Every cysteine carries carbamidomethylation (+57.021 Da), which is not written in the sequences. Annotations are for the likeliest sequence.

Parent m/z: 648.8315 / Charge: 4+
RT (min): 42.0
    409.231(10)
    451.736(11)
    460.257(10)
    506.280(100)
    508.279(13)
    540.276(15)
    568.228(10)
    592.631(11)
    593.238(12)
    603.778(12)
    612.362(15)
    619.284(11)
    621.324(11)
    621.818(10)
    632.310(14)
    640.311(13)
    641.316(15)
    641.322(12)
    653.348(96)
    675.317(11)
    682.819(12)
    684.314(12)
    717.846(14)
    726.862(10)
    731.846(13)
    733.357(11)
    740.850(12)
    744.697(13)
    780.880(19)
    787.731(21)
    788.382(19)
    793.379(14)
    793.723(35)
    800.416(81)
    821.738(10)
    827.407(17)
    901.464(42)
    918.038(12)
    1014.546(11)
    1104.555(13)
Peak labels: 506.280 y4, 653.348 y5, 800.416 y6, 901.464 y7, 780.880 b14-H2O++, 1014.546 y8, 409.231 y3
Putative peptide: ITENTENGKYESLVLTFFPHPR
Reliability: very likely, 90%
Lower-ranked matches: none close
Formula: C118H178N30O36; Mass error: -2.0 ppm; Intensity explained: 45%; Backbone bonds with an ion: 6 of 21; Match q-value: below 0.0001; Order not shown by the fragments: I1-V14, H20-R22

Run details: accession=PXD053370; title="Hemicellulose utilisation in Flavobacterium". Organism of origin: Flavobacterium sp. F52. The sample: material: whole cells; medium: minimal A medium with glucose. Proteolytic enzyme: trypsin. Spectrometer: Orbitrap Fusion.